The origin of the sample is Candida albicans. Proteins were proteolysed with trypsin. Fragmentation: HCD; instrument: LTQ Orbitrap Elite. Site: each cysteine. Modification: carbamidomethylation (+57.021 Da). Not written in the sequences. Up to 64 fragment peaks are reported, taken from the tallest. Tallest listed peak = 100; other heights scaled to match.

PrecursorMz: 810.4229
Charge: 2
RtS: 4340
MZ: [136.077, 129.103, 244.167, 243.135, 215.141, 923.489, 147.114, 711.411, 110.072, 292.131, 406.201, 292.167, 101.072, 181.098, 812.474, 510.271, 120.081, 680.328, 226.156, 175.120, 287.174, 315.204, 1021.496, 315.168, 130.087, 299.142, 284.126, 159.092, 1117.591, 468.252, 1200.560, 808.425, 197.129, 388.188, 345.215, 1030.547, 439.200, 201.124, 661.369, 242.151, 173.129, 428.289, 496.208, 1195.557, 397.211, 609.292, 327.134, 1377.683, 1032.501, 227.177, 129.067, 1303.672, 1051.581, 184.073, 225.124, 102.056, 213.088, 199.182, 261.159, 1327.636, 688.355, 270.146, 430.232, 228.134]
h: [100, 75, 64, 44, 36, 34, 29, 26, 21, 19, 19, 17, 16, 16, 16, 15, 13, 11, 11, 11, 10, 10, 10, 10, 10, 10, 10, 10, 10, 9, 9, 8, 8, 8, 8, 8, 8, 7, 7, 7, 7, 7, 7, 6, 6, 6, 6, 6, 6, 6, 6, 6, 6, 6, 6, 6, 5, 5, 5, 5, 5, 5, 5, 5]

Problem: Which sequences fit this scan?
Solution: {"EIYYKPDPADLAPK": "99%"}

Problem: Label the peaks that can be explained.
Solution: a1 (102.06), y1-H2O (129.10), y1-NH3 (130.09), immonium Y (136.08), y1 (147.11), internal PD (213.09), a2 (215.14), b2-H2O (225.12), y2-H2O (226.16), b2 (243.14), y2 (244.17), internal DPA (284.13), internal YK (292.17), internal YY-CO (299.14), y3 (315.20), internal YY (327.13), b3-H2O (388.19), internal PADL (397.21), b3 (406.20), y4 (428.29), internal PADLA (468.25), internal PDPAD (496.21), internal PDPADL (609.29), b5-NH3 (680.33), y7 (711.41), y8-H2O (808.43), y9 (923.49), y10 (1051.58)

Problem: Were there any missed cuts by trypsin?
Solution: The peptide contains none.